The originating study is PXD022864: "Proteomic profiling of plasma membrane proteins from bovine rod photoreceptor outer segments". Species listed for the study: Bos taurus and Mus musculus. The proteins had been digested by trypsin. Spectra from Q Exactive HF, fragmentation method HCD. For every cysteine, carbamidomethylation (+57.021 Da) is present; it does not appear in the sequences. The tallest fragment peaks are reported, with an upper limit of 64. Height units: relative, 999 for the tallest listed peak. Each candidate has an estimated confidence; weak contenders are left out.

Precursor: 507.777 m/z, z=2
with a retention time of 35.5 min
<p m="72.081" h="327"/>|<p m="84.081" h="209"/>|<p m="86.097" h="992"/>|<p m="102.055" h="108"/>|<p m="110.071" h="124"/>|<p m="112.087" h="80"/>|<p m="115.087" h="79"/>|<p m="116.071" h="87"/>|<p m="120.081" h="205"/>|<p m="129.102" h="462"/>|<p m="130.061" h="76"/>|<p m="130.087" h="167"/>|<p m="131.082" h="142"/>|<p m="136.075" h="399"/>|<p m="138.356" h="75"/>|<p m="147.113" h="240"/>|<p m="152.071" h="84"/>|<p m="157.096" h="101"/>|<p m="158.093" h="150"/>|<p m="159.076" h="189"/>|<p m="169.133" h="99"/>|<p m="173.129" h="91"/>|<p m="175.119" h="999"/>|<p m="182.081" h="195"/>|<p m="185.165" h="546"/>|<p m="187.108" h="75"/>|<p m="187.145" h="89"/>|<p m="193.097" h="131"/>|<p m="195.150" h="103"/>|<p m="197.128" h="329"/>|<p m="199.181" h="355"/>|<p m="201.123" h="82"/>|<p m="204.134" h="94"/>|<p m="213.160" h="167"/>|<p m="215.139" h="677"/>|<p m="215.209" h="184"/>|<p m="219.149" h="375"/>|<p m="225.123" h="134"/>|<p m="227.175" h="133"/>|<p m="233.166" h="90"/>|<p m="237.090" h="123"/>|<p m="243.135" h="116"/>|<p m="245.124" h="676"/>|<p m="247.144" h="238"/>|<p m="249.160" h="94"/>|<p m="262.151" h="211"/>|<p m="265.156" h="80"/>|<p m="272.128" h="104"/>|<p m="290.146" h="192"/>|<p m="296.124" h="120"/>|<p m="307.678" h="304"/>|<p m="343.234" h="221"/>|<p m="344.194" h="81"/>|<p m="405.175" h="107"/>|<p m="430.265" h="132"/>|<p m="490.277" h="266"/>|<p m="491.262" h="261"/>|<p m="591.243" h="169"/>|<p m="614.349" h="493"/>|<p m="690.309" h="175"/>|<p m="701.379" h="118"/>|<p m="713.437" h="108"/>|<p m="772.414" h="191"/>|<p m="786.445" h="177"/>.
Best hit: EIASPSSPVK [99%]
Modified residues: none; Calculated mass: 1013.5393 Da; Backbone bonds with an ion: 6 of 9; Protein: Ankyrin-2 (Ank2, Q8C8R3); Protein positions: 2821-2830; Measured neutral mass: 1013.539 Da; Stretches of unproven order: E1-I2, P5-S6, P8-V9
Interpreted peaks: imm(L/I) (86.097) | a2 (215.139) | y6 (614.349) | y1-H2O (129.102) | imm(V) (72.081) | y6(2+) (307.678) | y1 (147.113) | y3 (343.234) | imm(K-NH3) (84.081) | y8 (772.414) | y1-NH3 (130.087) | b2-H2O (225.123) | y4 (430.265) | y7 (701.379) | b2 (243.135) | a1 (102.055)